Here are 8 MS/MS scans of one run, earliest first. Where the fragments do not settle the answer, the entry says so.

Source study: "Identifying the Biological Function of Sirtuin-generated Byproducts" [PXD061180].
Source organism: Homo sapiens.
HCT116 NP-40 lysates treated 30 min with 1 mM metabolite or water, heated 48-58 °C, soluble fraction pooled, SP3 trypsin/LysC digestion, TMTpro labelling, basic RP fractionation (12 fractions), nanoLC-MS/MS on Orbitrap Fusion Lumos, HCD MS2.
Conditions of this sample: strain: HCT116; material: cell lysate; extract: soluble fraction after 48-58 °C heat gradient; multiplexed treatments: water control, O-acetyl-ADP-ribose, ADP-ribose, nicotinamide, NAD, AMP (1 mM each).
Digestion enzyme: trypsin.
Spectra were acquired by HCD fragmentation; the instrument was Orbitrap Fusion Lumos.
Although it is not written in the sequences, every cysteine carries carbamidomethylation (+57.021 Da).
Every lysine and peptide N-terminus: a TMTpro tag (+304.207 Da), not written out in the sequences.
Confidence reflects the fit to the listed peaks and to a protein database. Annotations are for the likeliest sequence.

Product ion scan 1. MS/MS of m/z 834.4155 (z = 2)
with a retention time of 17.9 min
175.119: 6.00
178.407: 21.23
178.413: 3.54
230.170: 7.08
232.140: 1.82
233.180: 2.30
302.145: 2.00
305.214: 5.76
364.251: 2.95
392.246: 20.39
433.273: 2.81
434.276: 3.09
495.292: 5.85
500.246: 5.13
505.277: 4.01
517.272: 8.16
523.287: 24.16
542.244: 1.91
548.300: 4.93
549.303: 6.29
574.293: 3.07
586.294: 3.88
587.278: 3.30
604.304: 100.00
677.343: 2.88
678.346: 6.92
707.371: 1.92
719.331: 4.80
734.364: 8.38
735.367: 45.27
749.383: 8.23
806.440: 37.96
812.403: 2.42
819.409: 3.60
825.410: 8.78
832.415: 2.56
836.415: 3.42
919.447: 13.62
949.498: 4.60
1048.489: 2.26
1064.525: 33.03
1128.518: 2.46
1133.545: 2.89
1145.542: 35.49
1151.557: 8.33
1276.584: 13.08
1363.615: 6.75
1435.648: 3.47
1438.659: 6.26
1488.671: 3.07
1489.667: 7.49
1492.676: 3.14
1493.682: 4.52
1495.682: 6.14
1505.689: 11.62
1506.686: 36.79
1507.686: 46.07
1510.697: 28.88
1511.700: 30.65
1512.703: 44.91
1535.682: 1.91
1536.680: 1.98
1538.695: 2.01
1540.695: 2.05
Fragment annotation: 175.119 -> y1 +R, 232.140 -> y2 +G, 517.272 -> y5 +PTS, 604.304 -> y6 +S, 719.331 -> y7 +D, 832.415 -> y8 +L, 919.447 -> y9 +S, 1048.489 -> y10 +E, 1145.542 -> y11 +P, 1276.584 -> y12 +M, 392.246 -> b1 +S, 523.287 -> b2 +M, 749.383 -> b4 +PE, 836.415 -> b5 +S, 949.498 -> b6 +L, 1064.525 -> b7 +D, 1151.557 -> b8 +S, 302.145 -> y3-NH3, 500.246 -> y5-NH3, 586.294 -> y6-H2O, 587.278 -> y6-NH3, 1128.518 -> y11-NH3, 505.277 -> b2-H2O, 1133.545 -> b8-H2O, 364.251 -> a1, 495.292 -> a2, 825.410 -> precursor-H2O++, 542.244 -> int. PESLD, 305.214 -> intact tag
Match: SMPESLDSPTSGR - 99%
Precursor error: +0.5 ppm
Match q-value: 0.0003
Protein match: PDZ and LIM domain protein 5 (PDLIM5, Q96HC4)
Species: Homo sapiens
Neutral mass: 1666.816 Da

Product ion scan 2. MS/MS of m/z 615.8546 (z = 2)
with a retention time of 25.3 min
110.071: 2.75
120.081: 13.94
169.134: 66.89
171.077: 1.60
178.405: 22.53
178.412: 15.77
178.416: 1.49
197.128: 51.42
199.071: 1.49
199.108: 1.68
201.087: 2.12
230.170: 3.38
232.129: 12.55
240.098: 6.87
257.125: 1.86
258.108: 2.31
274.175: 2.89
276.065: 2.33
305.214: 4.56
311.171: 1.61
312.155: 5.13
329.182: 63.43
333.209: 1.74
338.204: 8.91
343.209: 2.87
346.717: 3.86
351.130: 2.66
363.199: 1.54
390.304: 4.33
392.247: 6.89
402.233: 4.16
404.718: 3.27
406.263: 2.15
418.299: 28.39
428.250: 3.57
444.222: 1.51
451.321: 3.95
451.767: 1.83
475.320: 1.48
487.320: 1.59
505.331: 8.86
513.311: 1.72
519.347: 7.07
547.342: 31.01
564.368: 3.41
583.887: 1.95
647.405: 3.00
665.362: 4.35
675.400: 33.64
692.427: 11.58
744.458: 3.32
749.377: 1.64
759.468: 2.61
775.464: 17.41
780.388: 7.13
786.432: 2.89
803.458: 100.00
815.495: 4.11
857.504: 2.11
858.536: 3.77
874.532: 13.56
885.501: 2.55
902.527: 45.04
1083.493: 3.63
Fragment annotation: 232.129 -> y2 +VN, 329.182 -> y3 +P, 428.250 -> y4 +V, 418.299 -> b1 +L, 547.342 -> b2 +E, 675.400 -> b3 +Q, 803.458 -> b4 +Q, 902.527 -> b5 +V, 311.171 -> y3-H2O, 312.155 -> y3-NH3, 786.432 -> b4-NH3, 885.501 -> b5-NH3, 390.304 -> a1, 519.347 -> a2, 647.405 -> a3, 775.464 -> a4, 874.532 -> a5, 169.134 -> int. VP-CO, 197.128 -> int. VP, 240.098 -> int. EQ-H2O, 257.125 -> int. QQ, 258.108 -> int. EQ, 305.214 -> intact tag
Match: LEQQVPVN - 99%
Precursor error: +0.5 ppm
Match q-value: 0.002
Protein match: Large ribosomal subunit protein uL3 (RPL3, P39023)
Species: Homo sapiens
Neutral mass: 1229.695 Da

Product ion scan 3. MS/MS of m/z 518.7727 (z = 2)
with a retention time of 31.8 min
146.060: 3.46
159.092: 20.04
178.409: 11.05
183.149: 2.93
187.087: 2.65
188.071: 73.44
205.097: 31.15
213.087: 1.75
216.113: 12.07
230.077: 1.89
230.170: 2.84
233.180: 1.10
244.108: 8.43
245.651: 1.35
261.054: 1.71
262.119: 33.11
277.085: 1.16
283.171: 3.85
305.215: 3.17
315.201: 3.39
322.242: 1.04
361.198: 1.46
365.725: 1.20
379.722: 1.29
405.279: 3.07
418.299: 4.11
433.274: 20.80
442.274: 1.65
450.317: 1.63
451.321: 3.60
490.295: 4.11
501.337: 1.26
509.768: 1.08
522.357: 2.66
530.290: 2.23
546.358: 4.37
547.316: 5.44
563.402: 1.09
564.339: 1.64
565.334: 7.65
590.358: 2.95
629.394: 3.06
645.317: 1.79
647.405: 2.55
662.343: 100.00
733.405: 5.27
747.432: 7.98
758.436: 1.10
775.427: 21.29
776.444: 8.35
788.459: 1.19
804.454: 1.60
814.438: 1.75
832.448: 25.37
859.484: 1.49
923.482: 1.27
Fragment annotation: 205.097 -> y1 +W, 262.119 -> y2 +G, 433.274 -> b1 +Q, 490.295 -> b2 +G, 547.316 -> b3 +G, 662.343 -> b4 +D, 775.427 -> b5 +L, 832.448 -> b6 +G, 187.087 -> y1-H2O, 244.108 -> y2-H2O, 530.290 -> b3-NH3, 645.317 -> b4-NH3, 814.438 -> b6-H2O, 405.279 -> a1, 747.432 -> a5, 804.454 -> a6, 509.768 -> precursor-H2O++, 230.077 -> int. GGD, 159.092 -> immonium W, 305.215 -> intact tag
Match: QGGDLGW - 99%
Precursor error: -0.1 ppm
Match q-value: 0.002
Protein match: Peptidyl-prolyl cis-trans isomerase NIMA-interacting 4 (PIN4, Q9Y237)
Species: Homo sapiens
Neutral mass: 1035.531 Da

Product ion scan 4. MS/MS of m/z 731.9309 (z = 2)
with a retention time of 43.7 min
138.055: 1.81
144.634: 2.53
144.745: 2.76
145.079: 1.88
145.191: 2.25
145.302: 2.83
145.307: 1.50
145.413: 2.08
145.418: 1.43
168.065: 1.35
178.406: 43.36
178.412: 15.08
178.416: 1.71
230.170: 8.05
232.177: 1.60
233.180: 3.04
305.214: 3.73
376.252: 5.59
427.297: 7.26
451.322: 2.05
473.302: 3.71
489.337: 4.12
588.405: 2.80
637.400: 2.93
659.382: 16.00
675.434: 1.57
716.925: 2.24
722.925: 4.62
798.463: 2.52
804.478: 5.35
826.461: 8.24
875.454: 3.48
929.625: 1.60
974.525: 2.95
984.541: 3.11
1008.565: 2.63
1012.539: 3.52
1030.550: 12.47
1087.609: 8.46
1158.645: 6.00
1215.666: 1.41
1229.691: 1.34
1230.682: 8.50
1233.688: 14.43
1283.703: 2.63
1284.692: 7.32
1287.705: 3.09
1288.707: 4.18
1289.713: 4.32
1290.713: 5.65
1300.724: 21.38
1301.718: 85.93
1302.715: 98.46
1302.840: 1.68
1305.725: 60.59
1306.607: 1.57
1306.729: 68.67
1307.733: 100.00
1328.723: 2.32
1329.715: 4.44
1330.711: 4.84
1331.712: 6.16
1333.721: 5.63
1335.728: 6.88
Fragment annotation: 451.322 -> y1 +K, 637.400 -> y2 +W, 875.454 -> y4 +SE(na), 974.525 -> y5 +V, 1087.609 -> y6 +L, 376.252 -> b1 +A, 489.337 -> b2 +L, 588.405 -> b3 +V, 675.434 -> b4 +S, 826.461 -> b5 +E(na), 1012.539 -> b6 +W, 798.463 -> a5, 984.541 -> a6, 722.925 -> precursor-H2O++, 305.214 -> intact tag
Match: ALVSEWK with a sodium ion in place of a proton (+21.982 Da); the site is not settled - 40%
Neutral mass: 1461.847 Da

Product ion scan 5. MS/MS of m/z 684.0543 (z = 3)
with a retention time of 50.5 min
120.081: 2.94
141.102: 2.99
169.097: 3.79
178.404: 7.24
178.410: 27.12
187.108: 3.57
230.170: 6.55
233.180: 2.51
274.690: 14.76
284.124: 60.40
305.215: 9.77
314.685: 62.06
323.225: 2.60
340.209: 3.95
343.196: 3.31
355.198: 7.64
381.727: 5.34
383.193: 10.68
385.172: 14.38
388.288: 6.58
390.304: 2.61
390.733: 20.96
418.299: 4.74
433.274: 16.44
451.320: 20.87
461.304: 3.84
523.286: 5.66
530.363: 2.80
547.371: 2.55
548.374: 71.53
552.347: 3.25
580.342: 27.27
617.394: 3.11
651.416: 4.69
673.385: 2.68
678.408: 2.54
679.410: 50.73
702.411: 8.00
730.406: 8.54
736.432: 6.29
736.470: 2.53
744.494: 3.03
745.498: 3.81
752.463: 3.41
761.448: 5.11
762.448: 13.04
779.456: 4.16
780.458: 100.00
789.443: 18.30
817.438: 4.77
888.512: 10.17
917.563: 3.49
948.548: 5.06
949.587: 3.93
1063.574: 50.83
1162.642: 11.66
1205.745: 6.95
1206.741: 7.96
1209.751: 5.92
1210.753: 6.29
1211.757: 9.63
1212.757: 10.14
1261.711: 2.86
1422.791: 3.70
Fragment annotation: 451.320 -> y1 +K, 548.374 -> y2 +P, 274.690 -> y2++, 702.411 -> y4 +GN(-nh3), 789.443 -> y5 +S, 888.512 -> y6 +V, 433.274 -> b1 +Q, 580.342 -> b2 +F, 679.410 -> b3 +V, 780.458 -> b4 +T, 948.548 -> b6 +PA, 1063.574 -> b7 +D, 1162.642 -> b8 +V, 1261.711 -> b9 +V, 530.363 -> y2-H2O, 314.685 -> y3-NH3++, 343.196 -> y4-NH3++, 762.448 -> b4-H2O, 552.347 -> a2, 651.416 -> a3, 752.463 -> a4, 141.102 -> int. PA-CO, 169.097 -> int. PA, 187.108 -> int. VS, 284.124 -> int. PAD, 383.193 -> int. PADV, 385.172 -> int. TPAD, 120.081 -> immonium F, 305.215 -> intact tag
Match: QFVTPADVVSGN(-nh3)PK - 75%
Neutral mass: 2049.141 Da

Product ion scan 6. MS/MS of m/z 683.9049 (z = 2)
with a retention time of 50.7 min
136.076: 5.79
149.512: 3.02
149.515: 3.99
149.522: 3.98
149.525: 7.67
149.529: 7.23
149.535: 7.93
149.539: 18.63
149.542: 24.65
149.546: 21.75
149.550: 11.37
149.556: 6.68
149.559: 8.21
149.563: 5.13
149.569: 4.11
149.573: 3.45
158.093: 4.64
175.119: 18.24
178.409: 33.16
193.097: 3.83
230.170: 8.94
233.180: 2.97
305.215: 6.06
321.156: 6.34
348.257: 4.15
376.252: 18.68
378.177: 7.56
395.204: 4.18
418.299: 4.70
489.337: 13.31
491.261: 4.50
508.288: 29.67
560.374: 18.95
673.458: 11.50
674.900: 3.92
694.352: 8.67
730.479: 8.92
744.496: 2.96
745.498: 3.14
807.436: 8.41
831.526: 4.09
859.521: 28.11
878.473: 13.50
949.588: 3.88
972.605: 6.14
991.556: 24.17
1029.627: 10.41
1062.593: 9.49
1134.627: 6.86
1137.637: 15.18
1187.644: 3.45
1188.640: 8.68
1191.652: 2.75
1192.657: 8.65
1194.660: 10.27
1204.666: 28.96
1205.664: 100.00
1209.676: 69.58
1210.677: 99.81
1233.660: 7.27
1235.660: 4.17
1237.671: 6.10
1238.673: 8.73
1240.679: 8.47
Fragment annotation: 175.119 -> y1 +R, 395.204 -> y3 +GY, 508.288 -> y4 +L, 694.352 -> y6 +GE, 807.436 -> y7 +L, 878.473 -> y8 +A, 991.556 -> y9 +L, 376.252 -> b1 +A, 489.337 -> b2 +L, 560.374 -> b3 +A, 673.458 -> b4 +L, 730.479 -> b5 +G, 859.521 -> b6 +E, 972.605 -> b7 +L, 1029.627 -> b8 +G, 158.093 -> y1-NH3, 321.156 -> y2-NH3, 378.177 -> y3-NH3, 491.261 -> y4-NH3, 348.257 -> a1, 831.526 -> a6, 674.900 -> precursor-H2O++, 136.076 -> immonium Y, 305.215 -> intact tag
Match: ALALGELGYR - 99%
Precursor error: +0.8 ppm
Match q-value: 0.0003
Protein match: Nicotinate phosphoribosyltransferase (NAPRT, Q6XQN6)
Species: Homo sapiens
Neutral mass: 1365.795 Da

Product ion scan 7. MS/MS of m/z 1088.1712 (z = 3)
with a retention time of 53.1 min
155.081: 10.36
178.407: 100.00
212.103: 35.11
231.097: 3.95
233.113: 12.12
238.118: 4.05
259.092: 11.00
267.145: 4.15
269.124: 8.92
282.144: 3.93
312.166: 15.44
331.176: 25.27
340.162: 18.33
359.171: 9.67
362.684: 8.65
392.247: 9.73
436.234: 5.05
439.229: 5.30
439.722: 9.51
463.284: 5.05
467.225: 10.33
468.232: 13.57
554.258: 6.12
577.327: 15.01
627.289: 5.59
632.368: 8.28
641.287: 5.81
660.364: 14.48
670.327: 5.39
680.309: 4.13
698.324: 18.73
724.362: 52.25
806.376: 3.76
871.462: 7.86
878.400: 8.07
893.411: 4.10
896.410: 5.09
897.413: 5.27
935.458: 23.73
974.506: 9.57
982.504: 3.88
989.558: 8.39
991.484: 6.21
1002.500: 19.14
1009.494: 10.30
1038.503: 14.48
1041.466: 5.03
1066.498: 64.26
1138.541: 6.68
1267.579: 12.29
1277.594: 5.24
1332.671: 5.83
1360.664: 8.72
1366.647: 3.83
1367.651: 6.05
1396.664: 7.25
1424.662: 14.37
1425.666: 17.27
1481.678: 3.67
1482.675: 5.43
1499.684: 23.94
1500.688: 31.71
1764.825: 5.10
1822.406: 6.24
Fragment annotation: 233.113 -> y2 +VD, 1499.684 -> y16, 392.247 -> b1 +S, 463.284 -> b2 +A, 577.327 -> b4 +GG, 724.362 -> b5 +M(ox), 935.458 -> b8 +PGG, 1066.498 -> b9 +M, 1277.594 -> b12 +PGG, 1424.662 -> b13 +F, 1481.678 -> y16-H2O, 660.364 -> b5-CH4SO, 871.462 -> b8-CH4SO, 1002.500 -> b9-CH4SO, 1360.664 -> b13-CH4SO, 1038.503 -> a9, 1396.664 -> a13, 212.103 -> int. PGG, 269.124 -> int. PGGG, 282.144 -> int. PPS, 340.162 -> int. PGGGA, 359.171 -> int. PGGF, 467.225 -> int. PPSGGA, 1425.666 -> b13 13C, 1482.675 -> y16-H2O 13C, 1500.688 -> y16 13C
Match: SAGGM(ox)PGGMPGGFPGGGAPPSGGASSGPTIEEVD - 90%
Precursor error: +1.2 ppm
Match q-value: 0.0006
Protein match: Heat shock cognate 71 kDa protein (HSPA8, P11142)
Species: Homo sapiens
Neutral mass: 3261.492 Da

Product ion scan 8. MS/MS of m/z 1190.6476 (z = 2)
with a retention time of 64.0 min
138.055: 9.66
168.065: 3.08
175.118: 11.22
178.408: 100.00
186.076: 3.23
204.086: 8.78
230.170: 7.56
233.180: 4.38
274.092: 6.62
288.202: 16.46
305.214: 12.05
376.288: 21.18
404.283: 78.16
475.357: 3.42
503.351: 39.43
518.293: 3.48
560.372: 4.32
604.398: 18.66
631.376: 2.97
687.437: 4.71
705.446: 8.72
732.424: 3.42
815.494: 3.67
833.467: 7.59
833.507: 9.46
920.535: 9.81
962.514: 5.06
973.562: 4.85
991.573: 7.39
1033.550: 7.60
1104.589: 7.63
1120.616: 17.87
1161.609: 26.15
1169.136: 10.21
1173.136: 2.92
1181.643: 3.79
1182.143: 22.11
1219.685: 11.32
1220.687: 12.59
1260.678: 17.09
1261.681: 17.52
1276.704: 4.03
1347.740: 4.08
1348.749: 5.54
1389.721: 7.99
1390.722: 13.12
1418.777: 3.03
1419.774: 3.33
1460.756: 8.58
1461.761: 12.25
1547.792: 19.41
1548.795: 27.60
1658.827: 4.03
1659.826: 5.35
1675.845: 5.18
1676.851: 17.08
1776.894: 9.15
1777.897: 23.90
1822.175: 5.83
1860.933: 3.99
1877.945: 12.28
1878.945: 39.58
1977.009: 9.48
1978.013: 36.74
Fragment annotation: 175.118 -> y1 +R, 288.202 -> y2 +L, 518.293 -> y4 +TE, 631.376 -> y5 +L, 732.424 -> y6 +T, 833.467 -> y7 +T, 962.514 -> y8 +E, 1033.550 -> y9 +A, 1104.589 -> y10 +A, 1161.609 -> y11 +G, 1260.678 -> y12 +V, 1389.721 -> y13 +E, 1460.756 -> y14 +A, 1547.792 -> y15 +S, 1675.845 -> y16 +Q, 1776.894 -> y17 +T, 1877.945 -> y18 +T, 1977.009 -> y19 +V, 404.283 -> b1 +V, 503.351 -> b2 +V, 604.398 -> b3 +T, 705.446 -> b4 +T, 833.507 -> b5 +Q, 920.535 -> b6 +S, 991.573 -> b7 +A, 1120.616 -> b8 +E, 1219.685 -> b9 +V, 1276.704 -> b10 +G, 1347.740 -> b11 +A, 1418.777 -> b12 +A, 1658.827 -> y16-NH3, 687.437 -> b4-H2O, 815.494 -> b5-H2O, 973.562 -> b7-H2O, 376.288 -> a1, 475.357 -> a2, 1181.643 -> precursor-H2O++, 1182.143 -> precursor-NH3++, 305.214 -> intact tag, 1220.687 -> b9 13C, 1261.681 -> y12 13C, 1348.749 -> b11 13C, 1390.722 -> y13 13C, 1419.774 -> b12 13C, 1461.761 -> y14 13C, 1548.795 -> y15 13C, 1659.826 -> y16-NH3 13C
Match: VVTTQSAEVGAAETTLTELR - 99%
Precursor error: -0.5 ppm
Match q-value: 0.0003
Protein match: Keratin, type I cytoskeletal 18 (KRT18, P05783)
Species: Homo sapiens
Neutral mass: 2379.281 Da